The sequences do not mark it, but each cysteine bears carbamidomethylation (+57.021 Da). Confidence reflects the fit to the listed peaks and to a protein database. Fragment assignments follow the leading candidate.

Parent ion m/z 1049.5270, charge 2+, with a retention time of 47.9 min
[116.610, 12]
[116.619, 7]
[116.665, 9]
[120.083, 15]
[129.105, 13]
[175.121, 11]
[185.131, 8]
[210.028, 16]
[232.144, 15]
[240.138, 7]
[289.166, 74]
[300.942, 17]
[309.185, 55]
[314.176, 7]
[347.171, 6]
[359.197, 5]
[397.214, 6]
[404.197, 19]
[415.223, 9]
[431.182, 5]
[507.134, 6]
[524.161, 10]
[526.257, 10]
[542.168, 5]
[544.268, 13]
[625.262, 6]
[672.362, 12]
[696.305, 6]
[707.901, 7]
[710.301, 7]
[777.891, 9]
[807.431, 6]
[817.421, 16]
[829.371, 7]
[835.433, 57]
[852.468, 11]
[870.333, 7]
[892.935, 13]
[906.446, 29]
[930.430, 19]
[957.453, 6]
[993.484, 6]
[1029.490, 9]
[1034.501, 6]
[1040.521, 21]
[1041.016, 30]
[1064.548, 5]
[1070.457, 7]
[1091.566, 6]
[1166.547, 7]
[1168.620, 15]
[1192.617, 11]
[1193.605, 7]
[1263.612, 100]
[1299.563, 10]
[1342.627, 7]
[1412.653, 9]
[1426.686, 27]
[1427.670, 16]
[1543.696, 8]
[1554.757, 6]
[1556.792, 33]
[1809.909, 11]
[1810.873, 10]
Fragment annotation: 175.12: y1; 232.14: y2; 347.17: y3; 625.26: y5; 696.31: y6; 906.45: y8; 1034.50: y9; 1342.63: y12; 892.94: y16++; 1064.55: b10; 1192.62: b11; 852.47: b8-H2O; 1040.52: prec-H2O++; 1041.02: prec-NH3++
Putative peptide: LSIVDVENGHQPLAYDDGR - fairly confident
Monoisotopic mass: 2097.0127 Da | Precursor error: +12.7 ppm | Intensity explained: 19% | Bonds covered: 9 of 18 | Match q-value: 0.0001 | Protein: asparagine synthase (glutamine-hydrolyzing) (asnB, A0A1D2LRT6) | Location: 53-71 | Neutral mass: 2097.039 Da | Residues whose order the peaks leave open: L1-I3, V4-E7, N8-H10, P12-L13, Y15-D16
Further peaks fit a co-eluting peptide: SKEVLMLTQTVCPYCDR (2+), giving 710.30: y5; 870.33: y6; 1070.46: y8; 1299.56: y10; 1412.65: y11; 1543.70: y12; 1810.87: b15

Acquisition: Conditions of this sample: material: bacterial cells; medium: meat simulation medium; time: exponential growth phase. Proteins were digested with trypsin. For these measurements the instrument was Q Exactive HF-X and fragmentation was done by HCD.